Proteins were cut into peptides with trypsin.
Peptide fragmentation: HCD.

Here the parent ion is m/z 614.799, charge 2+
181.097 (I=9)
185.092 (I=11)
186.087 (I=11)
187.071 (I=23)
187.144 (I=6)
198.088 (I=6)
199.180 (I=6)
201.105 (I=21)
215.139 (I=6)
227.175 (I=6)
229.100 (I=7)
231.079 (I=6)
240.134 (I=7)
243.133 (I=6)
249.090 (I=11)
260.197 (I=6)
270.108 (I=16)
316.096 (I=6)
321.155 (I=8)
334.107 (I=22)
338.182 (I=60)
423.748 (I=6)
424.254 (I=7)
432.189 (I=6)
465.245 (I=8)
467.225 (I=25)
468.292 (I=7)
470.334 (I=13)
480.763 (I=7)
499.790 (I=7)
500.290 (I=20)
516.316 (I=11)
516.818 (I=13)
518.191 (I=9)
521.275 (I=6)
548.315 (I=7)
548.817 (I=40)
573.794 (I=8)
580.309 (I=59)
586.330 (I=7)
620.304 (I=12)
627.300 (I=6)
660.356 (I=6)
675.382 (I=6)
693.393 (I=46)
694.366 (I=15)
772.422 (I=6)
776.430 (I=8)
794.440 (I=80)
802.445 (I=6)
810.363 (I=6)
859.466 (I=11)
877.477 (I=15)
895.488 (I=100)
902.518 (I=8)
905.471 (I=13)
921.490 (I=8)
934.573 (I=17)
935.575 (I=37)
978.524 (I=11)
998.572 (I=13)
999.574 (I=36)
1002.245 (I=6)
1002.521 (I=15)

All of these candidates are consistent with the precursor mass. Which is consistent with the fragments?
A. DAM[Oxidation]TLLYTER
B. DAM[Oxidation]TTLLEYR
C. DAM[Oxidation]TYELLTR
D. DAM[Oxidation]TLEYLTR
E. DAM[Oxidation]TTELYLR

Result: B, DAM[Oxidation]TTLLEYR. Tally of matched b and y ions: 4 for A, 8 for B, 4 for C, 4 for D and 5 for E.

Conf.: 0.99
Explained peaks:
m/z 338.182: y2
m/z 467.225: y3
m/z 580.309: y4
m/z 693.393: y5
m/z 794.440: y6
m/z 895.488: y7
m/z 187.071: b2
m/z 334.107: b3
m/z 321.155: y2-NH3
m/z 675.382: y5-H2O
m/z 776.430: y6-H2O
m/z 877.477: y7-H2O
m/z 978.524: y8-CH4SO
m/z 270.108: b3-CH4SO
m/z 316.096: b3-H2O
m/z 518.191: b5-H2O
m/z 187.144: TL-CO internal
m/z 199.180: LL-CO internal
m/z 215.139: TL internal
m/z 227.175: LL internal
m/z 231.079: M[Oxidation]T-H2O internal
m/z 243.133: LE internal
m/z 249.090: M[Oxidation]T internal